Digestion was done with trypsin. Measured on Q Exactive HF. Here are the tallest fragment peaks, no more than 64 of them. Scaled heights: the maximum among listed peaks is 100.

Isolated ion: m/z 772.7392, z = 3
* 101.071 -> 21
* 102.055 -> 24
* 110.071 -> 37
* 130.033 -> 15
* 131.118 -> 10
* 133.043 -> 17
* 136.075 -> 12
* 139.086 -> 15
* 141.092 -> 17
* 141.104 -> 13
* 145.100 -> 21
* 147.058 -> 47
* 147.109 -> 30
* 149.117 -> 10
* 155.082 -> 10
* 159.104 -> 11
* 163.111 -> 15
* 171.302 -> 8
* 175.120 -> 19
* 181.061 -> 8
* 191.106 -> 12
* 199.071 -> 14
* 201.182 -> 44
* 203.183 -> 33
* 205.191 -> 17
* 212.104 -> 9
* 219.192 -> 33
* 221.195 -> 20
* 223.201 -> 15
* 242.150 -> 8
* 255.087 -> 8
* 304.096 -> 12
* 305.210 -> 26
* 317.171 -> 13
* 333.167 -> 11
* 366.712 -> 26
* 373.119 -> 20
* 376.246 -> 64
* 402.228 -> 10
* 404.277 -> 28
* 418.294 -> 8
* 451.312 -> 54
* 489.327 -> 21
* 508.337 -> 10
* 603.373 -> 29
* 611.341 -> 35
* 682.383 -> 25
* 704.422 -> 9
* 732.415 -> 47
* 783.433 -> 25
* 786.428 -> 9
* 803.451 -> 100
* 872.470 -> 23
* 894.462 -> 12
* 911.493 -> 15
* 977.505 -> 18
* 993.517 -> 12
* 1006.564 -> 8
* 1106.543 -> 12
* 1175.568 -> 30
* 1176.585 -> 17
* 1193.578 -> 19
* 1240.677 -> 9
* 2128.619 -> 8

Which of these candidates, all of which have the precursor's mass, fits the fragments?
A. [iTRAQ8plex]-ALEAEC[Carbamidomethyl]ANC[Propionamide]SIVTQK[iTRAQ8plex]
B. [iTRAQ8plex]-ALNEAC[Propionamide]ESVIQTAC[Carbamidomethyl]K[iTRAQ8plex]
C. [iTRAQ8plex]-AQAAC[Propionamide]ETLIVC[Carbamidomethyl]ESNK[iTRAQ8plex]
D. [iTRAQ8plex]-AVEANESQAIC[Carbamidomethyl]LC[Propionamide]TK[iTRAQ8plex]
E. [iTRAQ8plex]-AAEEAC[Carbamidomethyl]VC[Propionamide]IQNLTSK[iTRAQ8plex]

It's B: [iTRAQ8plex]-ALNEAC[Propionamide]ESVIQTAC[Carbamidomethyl]K[iTRAQ8plex]. b and y ions matched: 3 for A, 13 for B, 2 for C, 2 for D and 2 for E.

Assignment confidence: 0.90
Ions assigned:
* 101.071 = imm(Q)
* 102.055 = imm(E)
* 133.043 = imm(C(cam))
* 305.210 = whole tag
* 376.246 = b1
* 451.312 = y1
* 489.327 = b2
* 603.373 = b3
* 611.341 = y2
* 682.383 = y3
* 704.422 = a4
* 732.415 = b4
* 783.433 = y4
* 786.428 = b5-17
* 803.451 = b5
* 894.462 = y5-17
* 911.493 = y5
* 977.505 = b6
* 1006.564 = y6-18
* 1106.543 = b7
* 1175.568 = b8-18
* 1193.578 = b8